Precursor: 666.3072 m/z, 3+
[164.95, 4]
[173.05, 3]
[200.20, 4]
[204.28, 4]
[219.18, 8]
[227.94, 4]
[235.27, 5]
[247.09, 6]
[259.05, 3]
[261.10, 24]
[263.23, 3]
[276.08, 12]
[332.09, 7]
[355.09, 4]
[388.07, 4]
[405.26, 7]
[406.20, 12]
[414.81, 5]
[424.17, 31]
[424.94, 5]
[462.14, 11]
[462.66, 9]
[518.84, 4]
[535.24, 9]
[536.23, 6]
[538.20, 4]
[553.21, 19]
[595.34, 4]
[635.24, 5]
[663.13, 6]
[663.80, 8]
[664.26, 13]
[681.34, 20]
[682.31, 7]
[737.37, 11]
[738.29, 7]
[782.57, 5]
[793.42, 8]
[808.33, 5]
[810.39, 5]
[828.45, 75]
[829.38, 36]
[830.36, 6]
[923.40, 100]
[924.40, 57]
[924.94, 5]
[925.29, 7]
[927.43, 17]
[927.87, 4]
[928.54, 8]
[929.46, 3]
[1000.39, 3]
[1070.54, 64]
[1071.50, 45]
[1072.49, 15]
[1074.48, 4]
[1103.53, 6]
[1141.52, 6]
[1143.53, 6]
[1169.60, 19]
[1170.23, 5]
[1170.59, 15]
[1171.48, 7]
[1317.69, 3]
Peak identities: 204.28 = y2 | 424.17 = y4 | 553.21 = y5 | 681.34 = y6 | 828.45 = y7 | 414.81 = y7^2+ | 927.43 = y8 | 1074.48 = y9 | 595.34 = y10^2+ | 737.37 = b5 | 808.33 = b6 | 923.40 = b7 | 462.14 = b7^2+ | 1070.54 = b8 | 1169.60 = b9 | 406.20 = y4-18 | 535.24 = y5-18 | 664.26 = y6-17 | 810.39 = y7-18 | 261.10 = y3 or a2 | 682.31 = y6 iso1 | 738.29 = b5 iso1 | 829.38 = y7 iso1 | 924.40 = b7 iso1 | 1071.50 = b8 iso1
Best match: (+26)-DFREYADFVFQEYGGK (0.35) or something else (0.65)
Precursor neutral mass: 1995.900 Da

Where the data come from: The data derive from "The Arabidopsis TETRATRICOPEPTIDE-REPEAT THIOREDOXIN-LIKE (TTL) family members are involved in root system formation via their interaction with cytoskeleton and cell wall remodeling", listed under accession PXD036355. Sample organism: Arabidopsis thaliana. Recorded for this sample: material: seedlings (2-week-old); extract: anti-GFP immunoprecipitate. Digestion: trypsin. Measurements were performed with Orbitrap Fusion as the instrument. Low-resolution MS/MS; allow 0.5 m/z on fragment masses.